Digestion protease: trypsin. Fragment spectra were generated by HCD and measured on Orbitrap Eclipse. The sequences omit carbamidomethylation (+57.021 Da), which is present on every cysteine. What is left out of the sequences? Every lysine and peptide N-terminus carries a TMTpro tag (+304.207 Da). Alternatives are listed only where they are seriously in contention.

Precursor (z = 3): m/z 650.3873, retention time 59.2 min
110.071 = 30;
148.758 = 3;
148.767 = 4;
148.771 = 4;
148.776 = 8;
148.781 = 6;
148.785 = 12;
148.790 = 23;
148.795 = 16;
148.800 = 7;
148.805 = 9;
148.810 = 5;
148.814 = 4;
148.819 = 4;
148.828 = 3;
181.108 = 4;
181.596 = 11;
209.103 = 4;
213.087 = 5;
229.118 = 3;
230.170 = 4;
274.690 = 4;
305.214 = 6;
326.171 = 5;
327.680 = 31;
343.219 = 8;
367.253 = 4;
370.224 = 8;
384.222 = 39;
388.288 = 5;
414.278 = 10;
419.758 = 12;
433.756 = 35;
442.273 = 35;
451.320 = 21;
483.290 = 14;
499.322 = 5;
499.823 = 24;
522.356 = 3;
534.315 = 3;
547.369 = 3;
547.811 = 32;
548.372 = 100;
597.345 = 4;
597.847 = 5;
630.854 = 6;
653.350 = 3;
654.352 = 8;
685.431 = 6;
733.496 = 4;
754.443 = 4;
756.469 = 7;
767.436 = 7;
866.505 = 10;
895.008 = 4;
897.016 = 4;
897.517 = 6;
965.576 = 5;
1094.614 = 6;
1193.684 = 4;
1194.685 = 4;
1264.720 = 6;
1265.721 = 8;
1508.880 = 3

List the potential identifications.
* HPDLVVEVAHPK, probability 99%

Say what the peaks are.
110.07: imm. H
181.11: int AH-CO
209.10: int AH
213.09: int PD
229.12: int DL
274.69: y2++
305.21: tag ion
326.17: int PDL
327.68: b3++
343.22: y3++
370.22: y4-NH3++
384.22: b4++
414.28: a1
419.76: y5-NH3++
433.76: b5++
442.27: b1
451.32: y1
483.29: b6++
547.81: b7++
548.37: y2
597.35: b8++
597.85: b8++ 13C
653.35: int PDLVVE
654.35: b3
685.43: y3
754.44: y11++
756.47: y4
767.44: b4
866.51: b5
965.58: b6
1094.61: b7
1193.68: b8
1194.69: b8 13C
1264.72: b9
1265.72: b9 13C

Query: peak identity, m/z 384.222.
That peak, m/z 384.222, is b4++: the first 4 residues (HPDL), charge 2+.

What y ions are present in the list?
y1, y2, y3, y4 and y11.

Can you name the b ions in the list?
b1, b3, b4, b5, b6, b7, b8 and b9.